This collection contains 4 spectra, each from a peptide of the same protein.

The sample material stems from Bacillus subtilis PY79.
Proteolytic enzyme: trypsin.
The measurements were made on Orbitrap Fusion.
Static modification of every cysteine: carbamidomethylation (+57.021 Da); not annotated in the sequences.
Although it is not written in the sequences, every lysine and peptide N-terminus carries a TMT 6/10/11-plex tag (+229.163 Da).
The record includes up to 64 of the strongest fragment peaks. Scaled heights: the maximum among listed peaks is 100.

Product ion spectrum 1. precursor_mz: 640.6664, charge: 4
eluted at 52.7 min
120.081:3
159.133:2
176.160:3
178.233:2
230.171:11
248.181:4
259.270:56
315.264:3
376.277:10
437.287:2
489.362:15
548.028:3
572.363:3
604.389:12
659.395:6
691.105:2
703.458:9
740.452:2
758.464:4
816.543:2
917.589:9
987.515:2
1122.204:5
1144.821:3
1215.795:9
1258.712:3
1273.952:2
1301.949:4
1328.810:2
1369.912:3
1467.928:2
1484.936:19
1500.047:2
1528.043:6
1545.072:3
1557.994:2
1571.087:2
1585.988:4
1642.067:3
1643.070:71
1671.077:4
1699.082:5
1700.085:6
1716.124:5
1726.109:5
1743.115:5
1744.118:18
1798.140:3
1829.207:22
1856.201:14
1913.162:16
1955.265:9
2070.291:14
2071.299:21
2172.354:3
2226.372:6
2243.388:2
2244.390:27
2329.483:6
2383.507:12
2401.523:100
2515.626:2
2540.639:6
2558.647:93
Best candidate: KKKPEDTIVDIK
How sure: very high, 99%
Close rivals: none
Annotation: b6 1643.070 | b10 2071.299 | b7 1744.118 | y2 489.362 | y3 604.389 | intact tag 230.171 | y1 376.277 | y6 917.589 | y4 703.458 | b5 1528.043 | b7-H2O 1726.109 | a7 1716.124 | b3 1301.949 | y9 1258.712 | a3 1273.952 | y5 816.543 | b10^3+ 691.105 | a5 1500.047

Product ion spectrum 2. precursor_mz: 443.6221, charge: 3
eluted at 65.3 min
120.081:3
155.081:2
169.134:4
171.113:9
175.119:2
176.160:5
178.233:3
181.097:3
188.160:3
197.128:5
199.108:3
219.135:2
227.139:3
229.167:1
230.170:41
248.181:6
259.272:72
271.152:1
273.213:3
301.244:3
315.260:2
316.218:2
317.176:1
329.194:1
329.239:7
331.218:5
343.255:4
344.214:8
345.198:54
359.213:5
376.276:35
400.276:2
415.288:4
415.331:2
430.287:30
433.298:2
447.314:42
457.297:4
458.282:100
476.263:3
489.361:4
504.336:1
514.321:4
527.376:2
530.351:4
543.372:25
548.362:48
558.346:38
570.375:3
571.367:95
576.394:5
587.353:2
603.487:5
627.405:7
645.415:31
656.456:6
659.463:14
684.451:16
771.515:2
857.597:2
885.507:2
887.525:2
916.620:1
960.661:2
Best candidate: DLLLPTAK
How sure: very high, 99%
Close rivals: none
Annotation: b2 458.282 | b3 571.367 | b1 345.198 | y3 548.362 | y2 447.314 | intact tag 230.170 | y1 376.276 | y4 645.415 | a2 430.287 | a3 543.372 | b4 684.451 | int. PT-CO 171.113 | y4-H2O 627.405 | a4 656.456 | y3-H2O 530.351 | int. PT-H2O 181.097 | int. PT 199.108

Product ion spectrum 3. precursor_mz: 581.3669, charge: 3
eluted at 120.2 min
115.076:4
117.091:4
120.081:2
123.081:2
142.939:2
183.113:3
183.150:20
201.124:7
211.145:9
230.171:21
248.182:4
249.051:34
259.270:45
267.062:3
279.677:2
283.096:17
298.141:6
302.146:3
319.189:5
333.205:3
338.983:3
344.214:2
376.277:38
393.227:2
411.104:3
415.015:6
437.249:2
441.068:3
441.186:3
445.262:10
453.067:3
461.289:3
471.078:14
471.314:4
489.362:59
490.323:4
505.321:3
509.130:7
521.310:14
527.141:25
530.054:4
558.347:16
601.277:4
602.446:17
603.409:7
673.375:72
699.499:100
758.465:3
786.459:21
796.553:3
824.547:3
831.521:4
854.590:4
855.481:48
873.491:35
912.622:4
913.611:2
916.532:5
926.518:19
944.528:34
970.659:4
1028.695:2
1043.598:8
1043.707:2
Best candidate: NTLDISAVPILK
How sure: very high, 99%
Close rivals: none
Annotation: y4 699.499 | b4 673.375 | y2 489.362 | b6-H2O 855.481 | y1 376.277 | b6 873.491 | b7 944.528 | intact tag 230.171 | b5 786.459 | int. PI-CO 183.150 | b7-H2O 926.518 | y3 602.446 | b3 558.347 | b2 445.262 | int. PI 211.145 | b8 1043.598 | int. IS 201.124 | a7 916.532 | a5 758.465 | int. IS-H2O 183.113 | b1 344.214

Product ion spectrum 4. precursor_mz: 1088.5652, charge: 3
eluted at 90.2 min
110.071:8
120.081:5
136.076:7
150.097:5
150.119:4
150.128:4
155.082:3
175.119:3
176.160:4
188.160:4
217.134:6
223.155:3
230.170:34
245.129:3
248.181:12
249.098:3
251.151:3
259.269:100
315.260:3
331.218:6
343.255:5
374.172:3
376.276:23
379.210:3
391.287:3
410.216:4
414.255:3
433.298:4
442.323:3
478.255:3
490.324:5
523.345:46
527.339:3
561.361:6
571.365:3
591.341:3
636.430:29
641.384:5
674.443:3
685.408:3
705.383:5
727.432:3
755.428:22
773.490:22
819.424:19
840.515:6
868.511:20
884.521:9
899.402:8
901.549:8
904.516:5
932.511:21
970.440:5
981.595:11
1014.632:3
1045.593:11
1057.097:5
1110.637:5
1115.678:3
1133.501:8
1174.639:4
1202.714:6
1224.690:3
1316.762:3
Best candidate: TM[+15.9949]LNNIIENNDGPFENSTIQHIFK
How sure: very high, 99%
Close rivals: none
Annotation: y2 523.345 | intact tag 230.170 | y3 636.430 | y1 376.276 | b5-CH4SO 755.428 | y4 773.490 | b6 932.511 | b6-CH4SO 868.511 | b5 819.424 | b7-CH4SO 981.595 | b7 1045.593 | y5-NH3 884.521 | y5 901.549 | immonium H 110.071 | b1 331.218 | y8 1202.714 | immonium F 120.081 | b8-CH4SO 1110.637 | a6 904.516 | b4 705.383 | b4-CH4SO 641.384 | b8 1174.639 | y9 1316.762 | int. PFE 374.172 | b9-CH4SO 1224.690 | b2 478.255 | b3 591.341 | y6 1014.632 | y7 1115.678 | int. IQH 379.210 | b2-CH4SO 414.255 | b3-CH4SO 527.339

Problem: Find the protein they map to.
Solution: Protein AroA(G) (aroA, P39912).

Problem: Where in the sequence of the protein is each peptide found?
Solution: TMLNNIIENNDGPFENSTIQHIFK (53-76), KKKPEDTIVDIK (99-110), NTLDISAVPILK (272-283), DLLLPTAK (302-309).

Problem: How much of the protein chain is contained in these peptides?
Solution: They cover 56 of 358 residues (16%).